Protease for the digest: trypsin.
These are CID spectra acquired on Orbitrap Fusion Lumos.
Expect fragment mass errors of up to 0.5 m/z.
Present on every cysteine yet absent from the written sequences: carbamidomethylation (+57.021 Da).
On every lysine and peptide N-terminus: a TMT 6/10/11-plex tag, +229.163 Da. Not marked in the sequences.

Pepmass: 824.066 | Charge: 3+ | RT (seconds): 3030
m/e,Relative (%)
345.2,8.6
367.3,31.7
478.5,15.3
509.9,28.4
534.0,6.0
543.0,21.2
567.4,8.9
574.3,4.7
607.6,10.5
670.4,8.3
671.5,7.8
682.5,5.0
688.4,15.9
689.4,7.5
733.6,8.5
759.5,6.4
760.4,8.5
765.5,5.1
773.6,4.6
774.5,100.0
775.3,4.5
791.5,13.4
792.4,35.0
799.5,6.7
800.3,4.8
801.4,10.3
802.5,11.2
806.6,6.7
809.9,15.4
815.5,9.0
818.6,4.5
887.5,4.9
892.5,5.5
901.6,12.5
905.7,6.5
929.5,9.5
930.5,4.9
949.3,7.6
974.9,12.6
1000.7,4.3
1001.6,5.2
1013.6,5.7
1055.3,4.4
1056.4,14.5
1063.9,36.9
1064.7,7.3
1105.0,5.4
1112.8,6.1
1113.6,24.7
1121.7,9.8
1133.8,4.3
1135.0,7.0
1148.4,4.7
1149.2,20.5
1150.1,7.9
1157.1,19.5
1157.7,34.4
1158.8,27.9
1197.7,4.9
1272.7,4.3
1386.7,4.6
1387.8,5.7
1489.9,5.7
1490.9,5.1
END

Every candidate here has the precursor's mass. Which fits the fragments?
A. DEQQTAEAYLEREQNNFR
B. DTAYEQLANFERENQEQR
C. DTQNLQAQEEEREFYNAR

It is C, DTQNLQAQEEEREFYNAR.

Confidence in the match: 0.99
Annotated peaks: y17^2+ 1063.9, y8^2+ 543.0, b4 688.4, y7^2+ 478.5, b15^2+ 1056.4, b14^2+ 974.9, y9^2+ 607.6, b5 801.4, b6 929.5, b1 345.2, y5 670.4, y15^2+ 949.3, b4 M+1 689.4, y6 799.5, b6 M+1 930.5, b3 574.3, b10 1386.7, b7 1000.7